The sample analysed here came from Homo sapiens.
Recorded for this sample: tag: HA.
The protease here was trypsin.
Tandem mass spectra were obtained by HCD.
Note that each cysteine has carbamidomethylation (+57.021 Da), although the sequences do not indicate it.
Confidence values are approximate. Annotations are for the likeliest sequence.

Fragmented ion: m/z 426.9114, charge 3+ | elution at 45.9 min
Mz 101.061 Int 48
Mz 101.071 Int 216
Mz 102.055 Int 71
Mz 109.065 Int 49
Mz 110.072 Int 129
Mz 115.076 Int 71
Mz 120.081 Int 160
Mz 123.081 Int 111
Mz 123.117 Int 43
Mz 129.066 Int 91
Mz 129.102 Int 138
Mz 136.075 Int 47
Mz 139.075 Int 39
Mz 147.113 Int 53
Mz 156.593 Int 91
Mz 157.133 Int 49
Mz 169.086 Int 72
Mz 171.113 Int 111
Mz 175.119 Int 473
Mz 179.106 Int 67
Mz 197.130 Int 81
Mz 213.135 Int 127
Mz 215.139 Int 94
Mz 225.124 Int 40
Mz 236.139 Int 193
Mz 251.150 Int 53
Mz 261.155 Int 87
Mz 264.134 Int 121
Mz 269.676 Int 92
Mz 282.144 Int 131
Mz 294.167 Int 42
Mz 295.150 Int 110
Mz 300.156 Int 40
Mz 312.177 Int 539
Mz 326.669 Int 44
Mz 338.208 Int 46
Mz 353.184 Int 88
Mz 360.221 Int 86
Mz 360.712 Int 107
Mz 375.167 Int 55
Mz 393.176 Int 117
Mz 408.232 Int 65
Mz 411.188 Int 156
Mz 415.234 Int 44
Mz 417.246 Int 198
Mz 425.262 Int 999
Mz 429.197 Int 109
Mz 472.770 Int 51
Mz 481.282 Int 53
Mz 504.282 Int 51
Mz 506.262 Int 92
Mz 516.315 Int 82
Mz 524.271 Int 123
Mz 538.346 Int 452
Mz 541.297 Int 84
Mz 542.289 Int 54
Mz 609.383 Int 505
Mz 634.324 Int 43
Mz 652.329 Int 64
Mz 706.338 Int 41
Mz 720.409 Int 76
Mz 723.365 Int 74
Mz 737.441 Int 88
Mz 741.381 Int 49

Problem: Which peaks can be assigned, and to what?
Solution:
mz,ion
101.071,imm(Q)
102.055,imm(E)
110.072,imm(H)
156.593,y2++
175.119,y1
213.135,y3++
251.150,int LH
269.676,y4++
282.144,b2-H2O
294.167,y2-H2O
295.150,y2-NH3
300.156,b2
312.177,y2
326.669,b5-H2O++
360.712,y6-NH3++
408.232,y3-NH3
411.188,b3-H2O
425.262,y3
429.197,b3
481.282,y8-H2O++
524.271,b4-H2O
538.346,y4
609.383,y5
652.329,b5-H2O
720.409,y6-NH3
723.365,b6-H2O
737.441,y6
741.381,b6

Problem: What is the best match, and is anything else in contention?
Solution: (ac)-EKELQALLHR - 0.99

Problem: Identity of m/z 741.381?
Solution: The signal at m/z 741.381 corresponds to b6, namely the first 6 residues (EKELQA), charge 1+.

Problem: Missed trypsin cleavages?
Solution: The enzyme failed to cut after K2, giving a count of 1.